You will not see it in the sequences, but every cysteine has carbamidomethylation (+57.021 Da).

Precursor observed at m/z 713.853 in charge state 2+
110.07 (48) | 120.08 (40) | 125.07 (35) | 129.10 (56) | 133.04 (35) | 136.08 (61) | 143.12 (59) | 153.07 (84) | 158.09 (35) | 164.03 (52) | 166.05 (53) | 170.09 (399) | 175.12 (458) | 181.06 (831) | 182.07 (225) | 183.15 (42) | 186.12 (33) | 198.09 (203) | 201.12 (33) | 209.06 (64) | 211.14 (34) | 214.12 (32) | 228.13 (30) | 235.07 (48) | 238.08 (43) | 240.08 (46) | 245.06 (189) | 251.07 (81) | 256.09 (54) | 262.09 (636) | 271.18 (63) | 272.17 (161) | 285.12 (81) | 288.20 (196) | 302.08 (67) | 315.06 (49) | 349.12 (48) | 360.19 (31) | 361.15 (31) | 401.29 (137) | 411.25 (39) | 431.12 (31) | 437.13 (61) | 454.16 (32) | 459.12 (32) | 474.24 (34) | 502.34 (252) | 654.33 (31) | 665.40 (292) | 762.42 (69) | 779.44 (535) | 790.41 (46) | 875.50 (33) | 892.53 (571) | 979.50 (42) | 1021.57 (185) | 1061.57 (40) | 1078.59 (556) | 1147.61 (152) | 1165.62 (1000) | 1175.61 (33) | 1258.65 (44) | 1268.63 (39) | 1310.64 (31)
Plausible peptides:
* NM[Oxidation]SGELNYTIIR (prob. 0.99)
PTMs: oxidation on M2 | Monoisotopic mass: 1425.6922 Da | Share of listed intensity explained: 65% | Cleavages seen: 10 of 11 | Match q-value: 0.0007 | Order not fixed by the main ion series: N1-M2
Identified fragments:
110.07 (48) unassigned | 120.08 (40) unassigned | 125.07 (35) unassigned | 129.10 (56) unassigned | 133.04 (35) unassigned | 136.08 (61) imm. Y | 143.12 (59) unassigned | 153.07 (84) unassigned | 158.09 (35) y1-NH3 | 164.03 (52) unassigned | 166.05 (53) unassigned | 170.09 (399) unassigned | 175.12 (458) y1 | 181.06 (831) unassigned | 182.07 (225) unassigned | 183.15 (42) unassigned | 186.12 (33) unassigned | 198.09 (203) b2-CH4SO | 201.12 (33) unassigned | 209.06 (64) unassigned | 211.14 (34) unassigned | 214.12 (32) unassigned | 228.13 (30) LN internal | 235.07 (48) M[Oxidation]S internal | 238.08 (43) unassigned | 240.08 (46) unassigned | 245.06 (189) b2-NH3 | 251.07 (81) unassigned | 256.09 (54) unassigned | 262.09 (636) b2 | 271.18 (63) y2-NH3 | 272.17 (161) unassigned | 285.12 (81) b3-CH4SO | 288.20 (196) y2 | 302.08 (67) unassigned | 315.06 (49) unassigned | 349.12 (48) b3 | 360.19 (31) unassigned | 361.15 (31) unassigned | 401.29 (137) y3 | 411.25 (39) unassigned | 431.12 (31) unassigned | 437.13 (61) unassigned | 454.16 (32) unassigned | 459.12 (32) unassigned | 474.24 (34) unassigned | 502.34 (252) y4 | 654.33 (31) unassigned | 665.40 (292) y5 | 762.42 (69) y6-NH3 | 779.44 (535) y6 | 790.41 (46) unassigned | 875.50 (33) y7-NH3 | 892.53 (571) y7 | 979.50 (42) unassigned | 1021.57 (185) y8 | 1061.57 (40) y9-NH3 | 1078.59 (556) y9 | 1147.61 (152) y10-H2O | 1165.62 (1000) y10 | 1175.61 (33) unassigned | 1258.65 (44) unassigned | 1268.63 (39) unassigned | 1310.64 (31) unassigned

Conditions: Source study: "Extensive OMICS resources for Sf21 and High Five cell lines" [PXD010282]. The study's record names Spodoptera frugiperda and Trichoplusia ni. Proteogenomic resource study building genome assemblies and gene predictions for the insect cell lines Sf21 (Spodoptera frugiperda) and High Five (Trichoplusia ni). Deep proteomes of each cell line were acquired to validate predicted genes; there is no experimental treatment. Sample conditions: strain: Sf21; material: cells; extract: tryptic peptides, high pH reversed-phase prefractionated; method: MaxQuant Andromeda peak list, HCD FTMS. Proteolysis: trypsin. The software merged each recognised isotope cluster into one peak at charge 1.